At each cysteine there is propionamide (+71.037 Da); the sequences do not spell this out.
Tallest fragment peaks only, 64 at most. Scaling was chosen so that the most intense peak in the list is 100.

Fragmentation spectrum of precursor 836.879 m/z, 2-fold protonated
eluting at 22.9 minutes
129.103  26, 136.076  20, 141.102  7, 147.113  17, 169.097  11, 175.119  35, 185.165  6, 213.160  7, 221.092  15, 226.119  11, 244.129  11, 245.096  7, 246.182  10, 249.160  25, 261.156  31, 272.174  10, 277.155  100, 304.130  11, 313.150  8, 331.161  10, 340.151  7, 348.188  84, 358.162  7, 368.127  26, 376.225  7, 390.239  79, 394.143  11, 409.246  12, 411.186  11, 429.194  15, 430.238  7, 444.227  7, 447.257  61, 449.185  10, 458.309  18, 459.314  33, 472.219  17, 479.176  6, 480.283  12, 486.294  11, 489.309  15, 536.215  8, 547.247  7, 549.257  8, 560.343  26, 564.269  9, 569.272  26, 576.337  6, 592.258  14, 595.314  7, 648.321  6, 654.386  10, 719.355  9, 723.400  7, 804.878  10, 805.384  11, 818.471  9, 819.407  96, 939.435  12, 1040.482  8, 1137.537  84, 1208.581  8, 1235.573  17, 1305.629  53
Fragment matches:
- 175.119: y1
- 272.174: y2
- 648.321: y5
- 719.355: y6
- 939.435: y8
- 1040.482: y9
- 1137.537: y10
- 569.272: y10++
- 1208.581: y11
- 1305.629: y12
- 221.092: b2
- 368.127: b3
- 536.215: b5
- 304.130: b3-CH4SO
- 472.219: b5-CH4SO
- 804.878: p-CH4SO++
- 136.076: imm(Y)
- 805.384: p-CH4SO++ isotope
What it could be:
  YGM[+15.9949]PAPTGYACTTPR - firm
PTMs: oxidation on M3 | Molecular formula: C72H109N19O23S2 | Calculated monoisotopic mass: 1671.7385 Da | Matched intensity: 29% | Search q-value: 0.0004 | Measured neutral mass: 1671.743 Da | Order taken from the database: Y1-G2, G8-Y9, C11-T13

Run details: Protease for the digest: trypsin. MS instrument: Q Exactive.